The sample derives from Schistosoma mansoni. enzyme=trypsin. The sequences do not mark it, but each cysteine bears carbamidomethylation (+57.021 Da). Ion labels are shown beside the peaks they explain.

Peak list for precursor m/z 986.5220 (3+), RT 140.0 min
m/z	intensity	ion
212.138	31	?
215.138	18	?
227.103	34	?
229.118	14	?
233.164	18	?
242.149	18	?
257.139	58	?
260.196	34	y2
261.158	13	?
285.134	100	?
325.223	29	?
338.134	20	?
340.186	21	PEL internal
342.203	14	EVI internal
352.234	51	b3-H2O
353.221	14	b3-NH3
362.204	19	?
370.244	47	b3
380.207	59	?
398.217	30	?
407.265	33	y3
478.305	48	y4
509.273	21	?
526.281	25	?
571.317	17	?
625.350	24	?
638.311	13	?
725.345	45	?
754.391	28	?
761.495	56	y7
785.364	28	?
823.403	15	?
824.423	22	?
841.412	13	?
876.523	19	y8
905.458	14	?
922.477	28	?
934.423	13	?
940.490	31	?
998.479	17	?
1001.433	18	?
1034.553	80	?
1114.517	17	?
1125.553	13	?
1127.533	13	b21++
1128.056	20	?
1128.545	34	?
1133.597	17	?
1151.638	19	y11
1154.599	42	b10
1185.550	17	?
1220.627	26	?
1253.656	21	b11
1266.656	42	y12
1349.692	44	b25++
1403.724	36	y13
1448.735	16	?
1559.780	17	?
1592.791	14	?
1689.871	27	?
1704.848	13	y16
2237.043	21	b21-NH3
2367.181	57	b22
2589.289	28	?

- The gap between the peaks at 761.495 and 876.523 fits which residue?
  The gap equals 115.028 and corresponds to asparagine (N) with deamidation, which has a residue mass of 115.027.

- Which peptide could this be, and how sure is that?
  #1 KIQPELTTNEVITSHDSSTN[Deamidated]GLIAFIK	98%

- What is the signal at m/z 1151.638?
  The peak at m/z 1151.638 is y11: the last 11 residues (SSTNGLIAFIK), charge 1+.

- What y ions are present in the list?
  y2, y3, y4, y7, y8, y11, y12, y13 and y16.